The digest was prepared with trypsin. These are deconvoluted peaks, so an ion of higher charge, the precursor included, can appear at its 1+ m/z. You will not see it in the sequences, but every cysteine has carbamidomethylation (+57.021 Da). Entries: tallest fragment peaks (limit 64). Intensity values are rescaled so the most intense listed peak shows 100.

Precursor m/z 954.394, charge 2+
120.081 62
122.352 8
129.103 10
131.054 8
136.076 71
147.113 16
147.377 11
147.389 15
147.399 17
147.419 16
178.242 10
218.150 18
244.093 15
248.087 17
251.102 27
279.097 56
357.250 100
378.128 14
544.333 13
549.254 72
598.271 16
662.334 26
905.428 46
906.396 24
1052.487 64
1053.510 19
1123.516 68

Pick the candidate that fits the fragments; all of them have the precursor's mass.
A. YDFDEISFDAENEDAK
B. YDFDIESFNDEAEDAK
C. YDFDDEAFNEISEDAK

YDFDDEAFNEISEDAK, listed as C.

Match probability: 99%
Peak annotations: 120.081 = imm F, 129.103 = y1-H2O+, 136.076 = imm Y, 147.113 = y1+, 218.150 = y2+, 244.093 = int(NE), 251.102 = a2+, 279.097 = b2+, 378.128 = int(DFD), 549.254 = y5+, 662.334 = y6+, 905.428 = y8+, 1052.487 = y9+, 1123.516 = y10+